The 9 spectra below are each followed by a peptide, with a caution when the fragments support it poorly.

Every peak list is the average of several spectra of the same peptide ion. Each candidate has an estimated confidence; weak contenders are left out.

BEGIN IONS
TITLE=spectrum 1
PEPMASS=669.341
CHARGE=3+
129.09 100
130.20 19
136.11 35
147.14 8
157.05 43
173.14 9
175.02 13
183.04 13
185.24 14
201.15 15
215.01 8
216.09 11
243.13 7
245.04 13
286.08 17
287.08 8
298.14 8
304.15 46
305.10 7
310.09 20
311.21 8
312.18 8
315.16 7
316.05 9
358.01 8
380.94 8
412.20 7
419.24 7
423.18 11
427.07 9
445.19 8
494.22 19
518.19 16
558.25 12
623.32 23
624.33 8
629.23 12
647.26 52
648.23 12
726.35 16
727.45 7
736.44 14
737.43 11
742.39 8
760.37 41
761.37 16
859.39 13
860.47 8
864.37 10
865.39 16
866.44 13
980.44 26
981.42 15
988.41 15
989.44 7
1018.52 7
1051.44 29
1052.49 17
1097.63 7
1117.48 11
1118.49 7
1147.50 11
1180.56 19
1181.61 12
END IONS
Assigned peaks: 175.02 [y1], 304.15 [y2], 419.24 [y3], 518.19 [y4], 647.26 [y5], 760.37 [y6], 380.94 [y6(2+)], 859.39 [y7], 988.41 [y8], 1117.48 [y9], 315.16 [b3], 412.20 [b4], 726.35 [b7], 445.19 [b8(2+)], 1018.52 [b9], 1147.50 [b10], 157.05 [y1-H2O], 286.08 [y2-H2O], 629.23 [y5-H2O], 742.39 [y6-H2O], 298.14 [b3-NH3], 136.11 [Y immonium], 648.23 [y5 iso1], 727.45 [b7 iso1], 761.37 [y6 iso1], 860.47 [y7 iso1], 989.44 [y8 iso1], 1118.49 [y9 iso1]
Call: VSKPSNLYEEVIEVDER
Confidence: near certain
Modifications: none | Monoisotopic mass: 2005.0004 Da | Matched intensity: 45% | Backbone bonds with an ion: 12 of 16 | Order not shown by the fragments: V1-K3, S5-L7

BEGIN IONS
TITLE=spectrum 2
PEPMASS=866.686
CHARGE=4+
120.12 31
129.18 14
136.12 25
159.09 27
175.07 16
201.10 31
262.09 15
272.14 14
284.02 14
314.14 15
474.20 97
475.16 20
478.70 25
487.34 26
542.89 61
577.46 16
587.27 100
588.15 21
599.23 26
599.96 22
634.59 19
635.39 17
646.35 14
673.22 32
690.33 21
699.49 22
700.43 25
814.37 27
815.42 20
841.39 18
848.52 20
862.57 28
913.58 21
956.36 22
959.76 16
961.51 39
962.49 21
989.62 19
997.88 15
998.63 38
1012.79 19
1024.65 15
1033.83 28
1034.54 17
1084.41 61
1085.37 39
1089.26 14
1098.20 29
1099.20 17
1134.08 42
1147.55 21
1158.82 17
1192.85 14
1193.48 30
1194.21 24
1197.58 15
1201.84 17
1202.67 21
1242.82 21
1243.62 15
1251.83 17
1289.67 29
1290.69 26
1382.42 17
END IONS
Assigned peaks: 175.07 [y1], 474.20 [y4], 587.27 [y5], 700.43 [y6], 815.42 [y7], 814.37 [y15(2+)], 913.58 [y17(2+)], 998.63 [y19(2+)], 1034.54 [y20(2+)], 1134.08 [y22(2+)], 673.22 [b6], 841.39 [b8], 956.36 [b9], 478.70 [b9(2+)], 1084.41 [b10], 542.89 [b10(2+)], 1197.58 [b11], 599.23 [b11(2+)], 699.49 [b13(2+)], 1158.82 [b23(2+)], 1251.83 [b25(2+)], 989.62 [y19-H2O(2+)], 120.12 [F immonium], 475.16 [y4 iso1], 588.15 [y5 iso1], 1085.37 [b10 iso1]
Call: YIDHGSPADQLAEAGLTPSHIAASVFN[Deamidated]ILGQNR
Confidence: very likely
Modifications: deamidation on N27 | Monoisotopic mass: 3462.7168 Da | Matched intensity: 52% | Backbone bonds with an ion: 16 of 32 | Order not shown by the fragments: Y1-S6, P7-A8, A12-E13, G15-L16, T17-P18, S19-A23, S24-V25, G30-N32

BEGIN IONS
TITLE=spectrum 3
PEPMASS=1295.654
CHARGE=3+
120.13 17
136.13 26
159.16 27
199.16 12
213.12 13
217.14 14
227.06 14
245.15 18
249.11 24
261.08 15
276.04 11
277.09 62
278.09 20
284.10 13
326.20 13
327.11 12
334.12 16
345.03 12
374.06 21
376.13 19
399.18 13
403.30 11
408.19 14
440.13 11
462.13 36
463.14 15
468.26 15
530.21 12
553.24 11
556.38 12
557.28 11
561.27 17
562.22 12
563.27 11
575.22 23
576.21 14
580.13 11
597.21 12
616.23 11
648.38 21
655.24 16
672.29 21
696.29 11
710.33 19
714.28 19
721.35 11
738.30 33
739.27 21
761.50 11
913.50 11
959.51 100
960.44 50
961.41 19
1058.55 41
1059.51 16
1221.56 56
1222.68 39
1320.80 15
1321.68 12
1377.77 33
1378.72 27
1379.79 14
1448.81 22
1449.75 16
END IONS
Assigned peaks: 561.27 [y5], 648.38 [y6], 761.50 [y7], 959.51 [y9], 1058.55 [y10], 1221.56 [y11], 1320.80 [y12], 1377.77 [y13], 1448.81 [y14], 334.12 [b2], 462.13 [b3], 575.22 [b4], 738.30 [b5], 556.38 [b8(2+)], 721.35 [b5-NH3], 710.33 [a5], 120.13 [F immonium], 136.13 [Y immonium], 463.14 [b3 iso1], 739.27 [b5 iso1], 960.44 [y9 iso1], 1059.51 [y10 iso1], 1222.68 [y11 iso1], 1321.68 [y12 iso1], 1378.72 [y13 iso1], 1449.75 [y14 iso1]
Call: WFQLYPEFLANPFYIAGESYAGVYVPTLSSEVVK
Confidence: very likely
Modifications: none | Monoisotopic mass: 3883.9389 Da | Matched intensity: 54% | Backbone bonds with an ion: 14 of 33 | Order not shown by the fragments: W1-F2, P6-F8, L9-Y20, P26-T27, S30-K34

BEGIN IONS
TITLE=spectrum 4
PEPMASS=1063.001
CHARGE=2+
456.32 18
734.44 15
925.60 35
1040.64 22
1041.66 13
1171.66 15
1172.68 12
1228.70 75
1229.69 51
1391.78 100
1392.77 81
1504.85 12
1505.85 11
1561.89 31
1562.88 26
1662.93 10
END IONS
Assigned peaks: 925.60 [y7], 1040.64 [y8], 1171.66 [y9], 1228.70 [y10], 1391.78 [y11], 1504.85 [y12], 1561.89 [y13], 1662.93 [y14], 734.44 [b7], 1041.66 [y8 iso1], 1172.68 [y9 iso1], 1229.69 [y10 iso1], 1392.77 [y11 iso1], 1505.85 [y12 iso1], 1562.88 [y13 iso1]
Call: YDPSTGIYGMDFYVVLER
Confidence: very likely
Modifications: none | Monoisotopic mass: 2123.9874 Da | Matched intensity: 97% | Backbone bonds with an ion: 8 of 17 | Order not shown by the fragments: Y1-S4, F12-R18

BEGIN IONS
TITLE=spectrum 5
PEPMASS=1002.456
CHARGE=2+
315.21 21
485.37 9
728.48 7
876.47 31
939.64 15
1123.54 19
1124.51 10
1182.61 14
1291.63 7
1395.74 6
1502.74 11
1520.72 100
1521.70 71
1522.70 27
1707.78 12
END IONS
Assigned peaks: 876.47 [y8], 1123.54 [y10], 1520.72 [y14], 315.21 [y3-H2O], 728.48 [y7-NH3], 1291.63 [y12-H2O], 1502.74 [y14-H2O], 1124.51 [y10 iso1], 1521.70 [y14 iso1]
Call: VVVGEPNEGSC[Carbamidomethyl]MPSEVEGK
Confidence: toss-up

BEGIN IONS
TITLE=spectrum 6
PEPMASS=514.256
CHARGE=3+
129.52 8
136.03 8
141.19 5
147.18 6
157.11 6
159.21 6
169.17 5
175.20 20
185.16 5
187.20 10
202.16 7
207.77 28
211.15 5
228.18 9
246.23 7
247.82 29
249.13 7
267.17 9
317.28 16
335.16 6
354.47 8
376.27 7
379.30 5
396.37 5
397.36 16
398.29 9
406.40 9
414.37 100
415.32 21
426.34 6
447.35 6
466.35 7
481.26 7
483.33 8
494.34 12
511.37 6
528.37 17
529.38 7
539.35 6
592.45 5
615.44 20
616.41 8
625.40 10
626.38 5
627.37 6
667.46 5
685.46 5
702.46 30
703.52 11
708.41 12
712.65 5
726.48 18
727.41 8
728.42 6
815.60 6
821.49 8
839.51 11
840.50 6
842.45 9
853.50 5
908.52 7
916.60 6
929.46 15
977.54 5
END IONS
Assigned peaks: 175.20 [y1], 246.23 [y2], 317.28 [y3], 159.21 [y3(2+)], 414.37 [y4], 207.77 [y4(2+)], 528.37 [y5], 615.44 [y6], 702.46 [y7], 815.60 [y8], 916.60 [y9], 228.18 [b2], 494.34 [b4], 247.82 [b4(2+)], 625.40 [b5], 726.48 [b6], 839.51 [b7], 396.37 [y4-H2O], 397.36 [y4-NH3], 511.37 [y5-NH3], 685.46 [y7-NH3], 708.41 [b6-H2O], 821.49 [b7-H2O], 908.52 [b8-H2O], 466.35 [a4], 415.32 [y4 iso1], 529.38 [y5 iso1], 616.41 [y6 iso1], 626.38 [b5 iso1], 703.52 [y7 iso1], 727.41 [b6 iso1], 840.50 [b7 iso1]
Call: VQEHMTLSSNPAAR
Confidence: near certain
Modifications: none | Monoisotopic mass: 1539.7464 Da | Matched intensity: 69% | Backbone bonds with an ion: 11 of 13 | Order not shown by the fragments: V1-Q2, E3-H4

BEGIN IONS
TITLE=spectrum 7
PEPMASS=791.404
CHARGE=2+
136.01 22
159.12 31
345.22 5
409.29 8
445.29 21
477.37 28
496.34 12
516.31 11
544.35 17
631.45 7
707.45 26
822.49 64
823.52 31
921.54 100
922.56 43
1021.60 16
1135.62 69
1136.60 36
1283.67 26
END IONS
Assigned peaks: 477.37 [y5], 707.45 [y7], 822.49 [y8], 921.54 [y9], 1135.62 [y11], 345.22 [y7-H2O(2+)], 544.35 [b5-H2O], 159.12 [a2], 823.52 [y8 iso1], 922.56 [y9 iso1], 1136.60 [y11 iso1]
Call: VSLFDVVDETSVSGK
Confidence: very likely
Modifications: none | Monoisotopic mass: 1580.7934 Da | Matched intensity: 78% | Backbone bonds with an ion: 5 of 14 | Order not shown by the fragments: V1-F4, D5-V6, E9-T10, S11-K15

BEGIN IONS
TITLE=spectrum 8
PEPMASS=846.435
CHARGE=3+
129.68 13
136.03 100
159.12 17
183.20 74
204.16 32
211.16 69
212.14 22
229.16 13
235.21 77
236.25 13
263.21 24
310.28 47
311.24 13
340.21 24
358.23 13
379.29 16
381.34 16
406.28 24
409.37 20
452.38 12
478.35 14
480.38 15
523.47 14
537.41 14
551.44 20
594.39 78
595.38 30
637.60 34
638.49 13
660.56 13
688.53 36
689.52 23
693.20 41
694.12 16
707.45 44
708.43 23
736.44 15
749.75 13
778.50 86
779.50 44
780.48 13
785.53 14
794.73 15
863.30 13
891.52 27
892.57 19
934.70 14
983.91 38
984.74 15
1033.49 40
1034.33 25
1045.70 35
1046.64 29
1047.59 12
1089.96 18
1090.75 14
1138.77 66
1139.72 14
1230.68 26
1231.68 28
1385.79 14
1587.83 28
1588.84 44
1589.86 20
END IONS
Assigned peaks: 204.16 [y2], 406.28 [y4], 537.41 [y5], 594.39 [y6], 707.45 [y7], 778.50 [y8], 891.52 [y9], 1230.68 [y12], 1587.83 [y15], 794.73 [y15(2+)], 863.30 [y16(2+)], 983.91 [y19(2+)], 1033.49 [y20(2+)], 1089.96 [y21(2+)], 263.21 [b2], 235.21 [a2], 785.53 [a8 or y15-H2O(2+)], 136.03 [Y immonium], 595.38 [y6 iso1], 708.43 [y7 iso1], 779.50 [y8 iso1], 892.57 [y9 iso1]
Call: VYPLVVAAHPMEPNQIAIGMSDGK
Confidence: near certain
Modifications: none | Monoisotopic mass: 2536.2818 Da | Matched intensity: 45% | Backbone bonds with an ion: 14 of 23 | Order not shown by the fragments: V1-Y2, V6-A8, P10-E12, P13-Q15, S21-D22, G23-K24

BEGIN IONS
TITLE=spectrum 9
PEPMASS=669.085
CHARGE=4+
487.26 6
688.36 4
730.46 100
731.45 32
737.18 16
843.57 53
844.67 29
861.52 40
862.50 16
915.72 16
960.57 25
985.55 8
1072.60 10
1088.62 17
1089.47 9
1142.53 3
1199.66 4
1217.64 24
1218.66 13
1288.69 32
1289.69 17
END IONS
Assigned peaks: 861.52 [y7], 960.57 [y8], 1088.62 [y9], 1217.64 [y10], 1288.69 [y11], 737.18 [y13(2+)], 915.72 [y17(2+)], 730.46 [b6], 843.57 [b7], 985.55 [b9], 1072.60 [b10], 1199.66 [y10-H2O], 731.45 [b6 iso1], 844.67 [b7 iso1], 862.50 [y7 iso1], 1089.47 [y9 iso1], 1218.66 [y10 iso1], 1289.69 [y11 iso1]
Call: VRDDMLLAASEALAEQVTEEHFAK
Confidence: very likely
Modifications: none | Monoisotopic mass: 2672.3116 Da | Matched intensity: 97% | Backbone bonds with an ion: 10 of 23 | Order not shown by the fragments: V1-L6, A12-L13, T18-K24

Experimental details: Taxon: Zea mays. These are HCD spectra. The fragment scans are low resolution (about ±0.5 m/z).